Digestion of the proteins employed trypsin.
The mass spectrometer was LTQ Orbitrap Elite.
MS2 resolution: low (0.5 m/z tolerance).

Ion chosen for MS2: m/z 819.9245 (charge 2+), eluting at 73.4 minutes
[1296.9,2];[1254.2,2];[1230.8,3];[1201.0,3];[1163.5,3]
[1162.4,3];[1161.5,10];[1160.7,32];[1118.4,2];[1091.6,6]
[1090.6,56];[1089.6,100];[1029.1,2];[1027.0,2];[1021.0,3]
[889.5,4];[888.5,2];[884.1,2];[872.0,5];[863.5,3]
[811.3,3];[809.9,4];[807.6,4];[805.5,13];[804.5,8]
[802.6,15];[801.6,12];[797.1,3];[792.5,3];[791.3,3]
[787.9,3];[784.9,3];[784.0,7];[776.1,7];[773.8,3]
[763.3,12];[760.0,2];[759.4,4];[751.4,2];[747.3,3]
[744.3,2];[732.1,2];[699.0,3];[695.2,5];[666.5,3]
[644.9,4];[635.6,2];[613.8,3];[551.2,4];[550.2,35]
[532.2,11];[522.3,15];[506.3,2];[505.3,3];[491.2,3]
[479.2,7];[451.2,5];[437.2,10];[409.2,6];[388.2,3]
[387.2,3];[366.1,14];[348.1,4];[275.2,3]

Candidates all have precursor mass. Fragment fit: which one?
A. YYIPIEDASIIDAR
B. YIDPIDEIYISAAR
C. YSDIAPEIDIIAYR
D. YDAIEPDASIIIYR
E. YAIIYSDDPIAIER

YSDIAPEIDIIAYR, candidate C.

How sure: 0.99
Peak assignments:
- b3-H2O+, 348.1
- b3+, 366.1
- y3+, 409.2
- a4+, 451.2
- b4+, 479.2
- y4-NH3+, 505.3
- y4+, 522.3
- b5-H2O+, 532.2
- b5+, 550.2
- b5+ M+1, 551.2
- y7+, 863.5
- b8+, 889.5
- y9+, 1089.6
- y9+ M+1, 1090.6
- y10+, 1160.7
- y10+ M+1, 1161.5